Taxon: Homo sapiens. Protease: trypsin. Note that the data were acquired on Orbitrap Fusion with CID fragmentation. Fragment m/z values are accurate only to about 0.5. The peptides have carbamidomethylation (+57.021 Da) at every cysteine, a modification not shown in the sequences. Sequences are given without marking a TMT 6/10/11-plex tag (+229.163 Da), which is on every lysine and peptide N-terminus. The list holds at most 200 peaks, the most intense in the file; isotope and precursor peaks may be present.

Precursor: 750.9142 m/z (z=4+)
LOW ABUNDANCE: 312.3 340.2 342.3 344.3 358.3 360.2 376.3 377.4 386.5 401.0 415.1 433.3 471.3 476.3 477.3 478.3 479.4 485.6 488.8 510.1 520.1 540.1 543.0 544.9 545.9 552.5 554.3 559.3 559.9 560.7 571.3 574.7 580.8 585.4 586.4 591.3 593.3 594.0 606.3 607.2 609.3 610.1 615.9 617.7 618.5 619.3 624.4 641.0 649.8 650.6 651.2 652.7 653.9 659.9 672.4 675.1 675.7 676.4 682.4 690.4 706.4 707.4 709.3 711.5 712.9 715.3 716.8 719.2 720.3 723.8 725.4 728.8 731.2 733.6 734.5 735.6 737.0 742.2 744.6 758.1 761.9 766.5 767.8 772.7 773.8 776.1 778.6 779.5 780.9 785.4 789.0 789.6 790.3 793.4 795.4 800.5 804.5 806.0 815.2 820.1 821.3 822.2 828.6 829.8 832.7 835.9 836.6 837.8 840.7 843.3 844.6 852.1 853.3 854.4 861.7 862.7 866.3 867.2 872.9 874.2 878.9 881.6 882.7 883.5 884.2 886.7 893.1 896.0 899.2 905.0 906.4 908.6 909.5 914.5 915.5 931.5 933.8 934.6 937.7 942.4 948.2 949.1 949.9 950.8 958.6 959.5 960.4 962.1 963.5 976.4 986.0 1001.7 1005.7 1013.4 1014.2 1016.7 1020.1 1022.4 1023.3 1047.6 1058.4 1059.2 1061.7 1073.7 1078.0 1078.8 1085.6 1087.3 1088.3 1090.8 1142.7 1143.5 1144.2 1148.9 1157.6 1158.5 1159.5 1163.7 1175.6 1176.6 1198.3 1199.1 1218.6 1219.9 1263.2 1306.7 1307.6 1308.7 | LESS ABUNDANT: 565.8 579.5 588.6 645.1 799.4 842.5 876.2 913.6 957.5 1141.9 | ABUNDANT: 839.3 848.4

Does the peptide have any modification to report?
No, nothing to report.

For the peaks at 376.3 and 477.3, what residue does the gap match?
The peaks are 101.0 apart, matching threonine (T) with residue mass 101.0.

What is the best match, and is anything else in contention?
IQFPIEMSMPWILTDHILETK
Estimated probability: 99%

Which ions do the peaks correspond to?
376.3,y1
377.4,y1 iso1
477.3,y2
565.8,y12 3+
588.6,b8 2+ or y3-H2O
606.3,y3
618.5,b3
706.4,y10 2+
799.4,y11 2+
828.6,b5
829.8,b5 iso1
839.3,y12-H2O 2+
848.4,y12 2+
913.6,y13 2+
957.5,b6
958.6,b6 iso1
1087.3,y16 2+
1141.9,b17 2+
1157.6,b8-H2O
1198.3,b18 2+
1306.7,b9
1307.6,b9 iso1

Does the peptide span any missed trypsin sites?
It has none.

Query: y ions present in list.
y1, y2, y3, y10, y11, y12, y13 and y16.

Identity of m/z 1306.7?
At m/z 1306.7 the ion is b9, which denotes the first 9 residues (IQFPIEMSM), charge 1+.